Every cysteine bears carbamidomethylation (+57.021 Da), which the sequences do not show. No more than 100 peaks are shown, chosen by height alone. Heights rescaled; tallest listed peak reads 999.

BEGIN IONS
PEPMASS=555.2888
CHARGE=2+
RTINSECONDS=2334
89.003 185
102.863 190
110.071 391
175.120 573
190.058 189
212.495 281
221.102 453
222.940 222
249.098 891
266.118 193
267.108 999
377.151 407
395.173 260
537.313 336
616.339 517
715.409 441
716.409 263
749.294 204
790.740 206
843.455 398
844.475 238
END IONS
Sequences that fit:
  EHQVQEALR [almost certain, 99%]
Formula: C46H76N16O16
Backbone bonds with an ion: 4 of 8
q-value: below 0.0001
Species: Streptococcus pneumoniae
Measured neutral mass: 1108.563 Da
Stretches of unproven order: E1-H2, Q5-L8
Peak annotations: immonium H (110.071), y1 (175.120), b2-H2O (249.098), b2 (267.108), b3-H2O (377.151), b3 (395.173), y5 (616.339), y6 (715.409), y6 iso1 (716.409), y7 (843.455)

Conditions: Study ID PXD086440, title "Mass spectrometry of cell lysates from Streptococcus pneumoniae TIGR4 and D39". The study's record names Streptococcus pneumoniae TIGR4 and Streptococcus pneumoniae D39. Proteins were proteolysed with trypsin. The instrument in this experiment was Q Exactive HF.